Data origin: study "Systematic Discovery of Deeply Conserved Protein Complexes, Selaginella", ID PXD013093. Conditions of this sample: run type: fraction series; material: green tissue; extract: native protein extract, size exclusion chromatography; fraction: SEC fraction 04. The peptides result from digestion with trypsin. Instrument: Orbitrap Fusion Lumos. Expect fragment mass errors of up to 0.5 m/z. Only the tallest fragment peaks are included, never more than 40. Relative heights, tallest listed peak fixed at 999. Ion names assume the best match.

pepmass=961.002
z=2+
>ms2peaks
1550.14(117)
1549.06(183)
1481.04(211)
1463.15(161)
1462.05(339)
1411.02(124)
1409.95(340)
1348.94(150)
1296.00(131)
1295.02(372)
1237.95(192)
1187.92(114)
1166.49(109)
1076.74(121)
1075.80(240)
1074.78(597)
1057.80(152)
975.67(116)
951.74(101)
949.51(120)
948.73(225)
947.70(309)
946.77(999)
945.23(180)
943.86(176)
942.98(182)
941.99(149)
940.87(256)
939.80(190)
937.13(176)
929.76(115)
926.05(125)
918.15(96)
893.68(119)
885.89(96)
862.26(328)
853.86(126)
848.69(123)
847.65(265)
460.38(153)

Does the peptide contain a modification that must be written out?
None to report.

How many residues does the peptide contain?
Number of residues: 17.

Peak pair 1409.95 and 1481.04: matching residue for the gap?
Gap of 71.09 observed, consistent with residue mass 71.04 for alanine (A).

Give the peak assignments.
460.38: y4
946.77: y8
1074.78: y9
1237.95: y10
1295.02: y11
1409.95: y12
1481.04: y13
862.26: y15²⁺
847.65: b8
975.67: b9
1348.94: b12
1462.05: b13
1549.06: b14
929.76: y8-NH3
1057.80: y9-NH3
848.69: b8 iso1
947.70: y8 iso1
1075.80: y9 iso1
1296.00: y11 iso1
1411.02: y12 iso1
1463.15: b13 iso1
1550.14: b14 iso1

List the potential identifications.
VVLEADGYQPYLLSPEK [almost certain, 99%]